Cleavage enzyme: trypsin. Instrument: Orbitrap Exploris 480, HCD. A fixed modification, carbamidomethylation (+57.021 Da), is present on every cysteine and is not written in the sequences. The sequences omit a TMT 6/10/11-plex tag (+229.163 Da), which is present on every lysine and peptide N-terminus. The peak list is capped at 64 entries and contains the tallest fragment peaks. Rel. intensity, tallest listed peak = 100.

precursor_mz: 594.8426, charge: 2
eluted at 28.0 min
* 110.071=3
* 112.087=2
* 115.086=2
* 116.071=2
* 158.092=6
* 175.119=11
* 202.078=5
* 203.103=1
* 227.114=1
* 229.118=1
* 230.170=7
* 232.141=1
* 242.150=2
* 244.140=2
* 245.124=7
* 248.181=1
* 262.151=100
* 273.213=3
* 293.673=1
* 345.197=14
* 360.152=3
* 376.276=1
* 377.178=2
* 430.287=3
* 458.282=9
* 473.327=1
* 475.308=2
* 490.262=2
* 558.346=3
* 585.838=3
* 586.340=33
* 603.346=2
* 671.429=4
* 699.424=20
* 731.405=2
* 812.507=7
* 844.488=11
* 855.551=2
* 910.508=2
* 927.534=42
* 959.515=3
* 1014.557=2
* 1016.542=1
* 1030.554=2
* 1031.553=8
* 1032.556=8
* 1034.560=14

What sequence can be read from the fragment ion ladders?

Precursor record: m/z 594.8426 | charge 2+ | neutral mass 1187.671 Da.

y series, read from the C-terminus, starting from water plus a proton (19.018):
y1 175.119: +156.101 = R
y2 262.151: +87.032 = S
y3 377.178: +115.027 = D
y4 490.262: +113.084 = L/I
y5 603.346: +113.084 = L/I
y6 731.405: +128.059 = Q
y7 844.488: +113.083 = L/I
Delta mass, final y ion to intact peptide (MH+): 344.19 = D with the terminal +229.16

Reading from the N-terminal end, the b series starts at a proton (1.007):
b1 345.197: +344.190 = D with the terminal +229.16
b2 458.282: +113.085 = L/I
b3 586.340: +128.058 = Q
b4 699.424: +113.084 = L/I
b5 812.507: +113.083 = L/I
b6 927.534: +115.027 = D
Mass difference, last b ion to MH+ minus H2O: 243.13 = a gap (could be R + S, in either order)

With a calculated mass of 1187.671 Da, DLQIIDSR is the matched peptide. The ladders do not distinguish L from I.

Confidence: secure
Peaks accounted for: immonium R-NH3 (112.087), y1-NH3 (158.092), y1 (175.119), int. ID (229.118), cleaved tag (230.170), int. LQ (242.150), y2-H2O (244.140), y2-NH3 (245.124), y2 (262.151), b1 (345.197), y3-NH3 (360.152), y3 (377.178), a2 (430.287), b2 (458.282), y4 (490.262), a3 (558.346), parent-H2O++ (585.838), b3 (586.340), y5 (603.346), a4 (671.429), b4 (699.424), y6 (731.405), b5 (812.507), y7 (844.488), b6-NH3 (910.508), b6 (927.534)